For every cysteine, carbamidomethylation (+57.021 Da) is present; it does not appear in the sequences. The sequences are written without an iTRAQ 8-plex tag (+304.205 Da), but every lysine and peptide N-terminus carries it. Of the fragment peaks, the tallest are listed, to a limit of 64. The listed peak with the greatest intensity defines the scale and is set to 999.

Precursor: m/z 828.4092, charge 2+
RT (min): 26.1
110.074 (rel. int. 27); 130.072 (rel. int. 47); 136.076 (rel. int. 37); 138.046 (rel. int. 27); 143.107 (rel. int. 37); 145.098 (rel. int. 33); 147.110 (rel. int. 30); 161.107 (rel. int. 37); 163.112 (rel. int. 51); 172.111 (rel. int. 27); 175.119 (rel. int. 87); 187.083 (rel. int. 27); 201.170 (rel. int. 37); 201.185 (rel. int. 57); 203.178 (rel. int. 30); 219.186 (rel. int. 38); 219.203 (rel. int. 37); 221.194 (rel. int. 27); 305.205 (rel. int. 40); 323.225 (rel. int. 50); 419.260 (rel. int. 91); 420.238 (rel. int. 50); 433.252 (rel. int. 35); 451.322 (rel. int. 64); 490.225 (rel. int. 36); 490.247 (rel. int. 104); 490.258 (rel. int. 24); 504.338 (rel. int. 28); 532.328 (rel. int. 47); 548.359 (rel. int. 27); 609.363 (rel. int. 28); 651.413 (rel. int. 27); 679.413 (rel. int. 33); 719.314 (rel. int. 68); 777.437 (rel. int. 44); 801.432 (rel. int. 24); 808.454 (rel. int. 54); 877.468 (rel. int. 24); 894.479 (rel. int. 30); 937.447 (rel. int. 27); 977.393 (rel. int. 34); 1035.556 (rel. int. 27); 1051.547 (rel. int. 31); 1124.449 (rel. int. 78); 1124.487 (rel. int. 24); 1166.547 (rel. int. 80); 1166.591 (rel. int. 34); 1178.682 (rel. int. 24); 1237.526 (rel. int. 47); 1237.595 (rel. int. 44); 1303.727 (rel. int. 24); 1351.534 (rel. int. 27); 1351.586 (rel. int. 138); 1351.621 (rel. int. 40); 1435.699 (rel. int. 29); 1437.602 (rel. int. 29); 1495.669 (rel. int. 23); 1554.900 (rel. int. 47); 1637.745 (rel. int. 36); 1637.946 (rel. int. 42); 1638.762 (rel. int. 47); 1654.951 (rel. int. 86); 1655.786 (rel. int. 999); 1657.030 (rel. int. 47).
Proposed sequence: NLFEEGGDWER - 99%
Mods: only the fixed ones | Bonds covered: 8 of 10 | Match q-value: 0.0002 | Measured neutral mass: 1654.804 Da | Order not fixed by the main ion series: W9-E10
Fragment annotation:
y1	175.12
b1	419.26
y3	490.25
a2	504.34
a3	651.41
b3	679.41
y6	719.31
b4	808.45
y8	977.39
b7	1051.55
y9	1124.45
b8	1166.55
y10	1237.53

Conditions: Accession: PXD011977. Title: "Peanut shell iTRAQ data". The biological source of the sample is Arachis hypogaea. Conditions of this sample: run type: fraction series; material: shell; extract: high-pH reversed-phase peptide fraction; itraq channels: mixed treatment conditions. Proteolysis was carried out with trypsin. These spectra were measured on TripleTOF 5600.